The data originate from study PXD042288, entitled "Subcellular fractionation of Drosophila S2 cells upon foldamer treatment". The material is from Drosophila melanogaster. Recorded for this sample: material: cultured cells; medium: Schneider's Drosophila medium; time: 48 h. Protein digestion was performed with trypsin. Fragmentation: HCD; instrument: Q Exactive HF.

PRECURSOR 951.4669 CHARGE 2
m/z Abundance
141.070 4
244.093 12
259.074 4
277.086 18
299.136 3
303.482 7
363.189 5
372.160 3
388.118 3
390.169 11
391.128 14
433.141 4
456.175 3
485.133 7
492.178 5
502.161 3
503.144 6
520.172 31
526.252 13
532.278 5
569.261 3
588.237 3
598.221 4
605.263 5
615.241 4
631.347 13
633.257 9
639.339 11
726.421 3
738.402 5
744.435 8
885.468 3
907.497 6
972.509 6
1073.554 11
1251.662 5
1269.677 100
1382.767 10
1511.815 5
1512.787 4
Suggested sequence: DQM[Oxidation]ELPVTSFVIYTDK (confidence 99%)
Monoisotopic mass: 1900.9128 Da | Precursor error: +3.4 ppm | Cleavages seen: 11 of 15 | Protein match: Proteasome assembly chaperone 1 (PSMG1, Q9VNI4) | Taxon: Drosophila melanogaster | Residues whose order the peaks leave open: D1-Q2, P6-V7, T14-K16
Assigned peaks:
y11 1269.677
b4 520.172
int M[Oxidation]E 277.086
b3 391.128
int PVTSFV 631.347
y4 526.252
b2 244.093
int M[Oxidation]EL 390.169
y9 1073.554
y5 639.339
y12 1382.767
b5 633.257
b4-17 503.144
y8 972.509
y13 1511.815
y6 738.402
int PVTSF 532.278
y3 363.189
a5 605.263
y11-18 1251.662
a4 492.178
int M[Oxidation]E-18 259.074
b5-18 615.241
y7 885.468
int M[Oxidation]EL-18 372.160
b4-64 456.175
b4-18 502.161
b5-64 569.261